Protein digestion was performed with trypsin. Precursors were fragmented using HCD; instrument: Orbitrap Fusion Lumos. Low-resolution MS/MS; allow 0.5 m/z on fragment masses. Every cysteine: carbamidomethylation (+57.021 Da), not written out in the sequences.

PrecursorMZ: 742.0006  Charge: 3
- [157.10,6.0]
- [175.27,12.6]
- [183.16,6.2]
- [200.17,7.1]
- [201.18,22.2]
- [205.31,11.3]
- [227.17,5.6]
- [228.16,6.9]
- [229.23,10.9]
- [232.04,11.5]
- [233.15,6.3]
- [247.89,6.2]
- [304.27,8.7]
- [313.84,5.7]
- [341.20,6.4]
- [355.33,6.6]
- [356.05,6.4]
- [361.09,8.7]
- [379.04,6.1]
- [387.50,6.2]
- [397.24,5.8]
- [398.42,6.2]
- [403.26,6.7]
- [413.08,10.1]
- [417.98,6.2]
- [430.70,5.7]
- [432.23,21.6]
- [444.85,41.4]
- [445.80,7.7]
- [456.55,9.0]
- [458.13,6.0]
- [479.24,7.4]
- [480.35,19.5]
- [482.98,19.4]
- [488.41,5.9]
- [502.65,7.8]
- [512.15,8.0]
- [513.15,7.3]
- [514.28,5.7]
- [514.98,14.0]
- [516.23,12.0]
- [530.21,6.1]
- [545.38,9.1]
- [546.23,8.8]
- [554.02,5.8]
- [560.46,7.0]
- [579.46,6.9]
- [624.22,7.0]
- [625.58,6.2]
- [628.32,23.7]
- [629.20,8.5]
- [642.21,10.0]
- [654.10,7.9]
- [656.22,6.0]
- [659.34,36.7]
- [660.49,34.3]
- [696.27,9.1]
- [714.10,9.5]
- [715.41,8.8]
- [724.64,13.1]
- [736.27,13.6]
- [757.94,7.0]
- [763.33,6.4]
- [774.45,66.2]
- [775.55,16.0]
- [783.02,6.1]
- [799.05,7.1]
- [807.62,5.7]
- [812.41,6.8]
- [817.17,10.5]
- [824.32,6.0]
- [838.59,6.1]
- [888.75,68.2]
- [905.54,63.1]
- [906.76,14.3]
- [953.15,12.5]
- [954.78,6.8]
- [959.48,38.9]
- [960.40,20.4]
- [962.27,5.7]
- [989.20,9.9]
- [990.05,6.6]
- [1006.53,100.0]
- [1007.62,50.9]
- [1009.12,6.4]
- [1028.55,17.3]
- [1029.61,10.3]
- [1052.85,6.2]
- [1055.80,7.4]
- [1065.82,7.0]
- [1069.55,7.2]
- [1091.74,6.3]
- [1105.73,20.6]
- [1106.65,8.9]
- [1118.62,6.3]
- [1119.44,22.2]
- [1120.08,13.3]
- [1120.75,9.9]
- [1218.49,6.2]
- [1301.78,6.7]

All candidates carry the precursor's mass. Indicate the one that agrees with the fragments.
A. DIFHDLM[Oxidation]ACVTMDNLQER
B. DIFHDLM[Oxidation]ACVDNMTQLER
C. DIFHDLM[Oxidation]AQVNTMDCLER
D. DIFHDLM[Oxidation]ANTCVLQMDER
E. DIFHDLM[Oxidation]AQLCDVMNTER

A, peptide DIFHDLM[Oxidation]ACVTMDNLQER.

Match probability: 99%
Peaks accounted for: 175.27 is y_1; 304.27 is y_2; 432.23 is y_3; 545.38 is y_4; 659.34 is y_5; 774.45 is y_6; 905.54 is y_7; 1006.53 is y_8; 1105.73 is y_9; 799.05 is y_13 2+; 229.23 is b_2; 628.32 is b_5; 444.85 is b_7 2+; 959.48 is b_8; 480.35 is b_8 2+; 1119.44 is b_9; 560.46 is b_9 2+; 1218.49 is b_10; 201.18 is a_2; 888.75 is b_7 or b_15-NH3 2+; 736.27 is p-H2O 3+; 629.20 is b_5 iso1; 775.55 is y_6 iso1; 960.40 is b_8 iso1; 1007.62 is y_8 iso1; 1106.65 is y_9 iso1